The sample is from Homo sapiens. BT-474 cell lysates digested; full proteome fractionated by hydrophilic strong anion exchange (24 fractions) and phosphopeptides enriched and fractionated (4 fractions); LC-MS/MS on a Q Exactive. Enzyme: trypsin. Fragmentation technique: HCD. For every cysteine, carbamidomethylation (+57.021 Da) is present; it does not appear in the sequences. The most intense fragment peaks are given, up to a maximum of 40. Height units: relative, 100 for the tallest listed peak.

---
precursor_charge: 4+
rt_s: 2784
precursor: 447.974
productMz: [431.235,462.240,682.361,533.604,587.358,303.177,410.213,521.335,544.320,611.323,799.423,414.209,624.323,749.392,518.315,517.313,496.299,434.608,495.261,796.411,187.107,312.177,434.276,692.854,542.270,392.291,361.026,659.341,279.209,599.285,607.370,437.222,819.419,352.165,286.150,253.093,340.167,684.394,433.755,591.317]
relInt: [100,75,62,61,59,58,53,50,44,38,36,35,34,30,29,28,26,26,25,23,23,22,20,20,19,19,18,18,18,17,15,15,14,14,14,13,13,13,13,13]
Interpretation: [Carbamyl]-FDVHDVTLHADAIHR
Chance of being right: 99%
Mods: carbamylation on the N-terminus; Elemental formula: C78H117N25O24; Calculated monoisotopic mass: 1787.8703 Da; Cleavages seen: 9 of 14; From protein: Elongation factor 2 (EEF2, P13639); Location: 702-716
Assigned peaks:
ion	m/z
y2	312.177
y4	496.299
y5	611.323
y6	682.361
y7	819.419
y7 2+	410.213
y11 2+	624.323
y12 2+	692.854
y12 3+	462.240
y13 3+	495.261
y14 3+	533.604